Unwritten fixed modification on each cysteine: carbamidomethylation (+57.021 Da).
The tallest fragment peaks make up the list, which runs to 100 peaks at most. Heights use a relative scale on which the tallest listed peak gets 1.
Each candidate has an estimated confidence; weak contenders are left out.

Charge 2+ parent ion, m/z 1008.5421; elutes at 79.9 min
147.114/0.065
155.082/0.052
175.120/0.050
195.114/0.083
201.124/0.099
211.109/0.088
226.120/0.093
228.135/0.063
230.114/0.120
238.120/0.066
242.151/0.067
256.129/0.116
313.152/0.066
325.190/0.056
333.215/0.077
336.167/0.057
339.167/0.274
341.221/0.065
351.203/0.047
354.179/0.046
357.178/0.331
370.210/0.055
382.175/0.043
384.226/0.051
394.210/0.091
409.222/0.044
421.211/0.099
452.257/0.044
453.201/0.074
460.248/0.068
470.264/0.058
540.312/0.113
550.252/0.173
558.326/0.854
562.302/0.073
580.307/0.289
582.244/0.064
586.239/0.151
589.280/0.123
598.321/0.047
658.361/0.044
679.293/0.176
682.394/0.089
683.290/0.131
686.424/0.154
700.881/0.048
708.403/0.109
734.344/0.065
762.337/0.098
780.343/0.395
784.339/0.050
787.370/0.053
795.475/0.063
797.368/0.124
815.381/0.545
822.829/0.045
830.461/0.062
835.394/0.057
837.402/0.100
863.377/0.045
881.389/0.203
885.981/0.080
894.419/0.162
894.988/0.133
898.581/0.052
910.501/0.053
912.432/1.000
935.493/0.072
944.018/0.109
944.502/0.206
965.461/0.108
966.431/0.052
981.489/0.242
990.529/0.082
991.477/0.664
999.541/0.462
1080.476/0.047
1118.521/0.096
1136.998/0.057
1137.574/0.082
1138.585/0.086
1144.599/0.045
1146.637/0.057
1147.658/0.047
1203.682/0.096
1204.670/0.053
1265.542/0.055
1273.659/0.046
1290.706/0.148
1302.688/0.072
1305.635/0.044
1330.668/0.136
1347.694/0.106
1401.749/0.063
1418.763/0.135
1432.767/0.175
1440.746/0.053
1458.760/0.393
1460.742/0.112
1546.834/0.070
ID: EVQLQQSGPELVKPGASVK with a sodium ion in place of a proton (+21.982 Da); the site is not settled
Posterior probability: 0.90
Measured neutral mass: 2015.070 Da
Peak assignments: 147.114 y1 | 201.124 a2 | 211.109 b2-H2O | 226.120 int. PGA | 313.152 int. PGAS | 333.215 y3 | 339.167 b3-H2O | 341.221 int. VQL | 357.178 b3 | 370.210 int. QLQ | 452.257 b4-H2O | 470.264 b4 | 540.312 y6-H2O | 558.326 y6 | 580.307 b5-H2O | 598.321 b5 | 686.424 y7 | 700.881 y14-H2O++ | 830.461 y16++ | 885.981 y17-NH3++ | 898.581 y9 | 935.493 b18++ | 944.018 y18++ | 999.541 precursor-H2O++ | 1118.521 b10 | 1146.637 y11 | 1203.682 y12 | 1290.706 y13 | 1330.668 b12 | 1401.749 y14-NH3 | 1418.763 y14 | 1440.746 b13-H2O | 1458.760 b13 | 1546.834 y15

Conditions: The peptides result from digestion with trypsin. Recorded with HCD fragmentation (instrument: Q Exactive HF).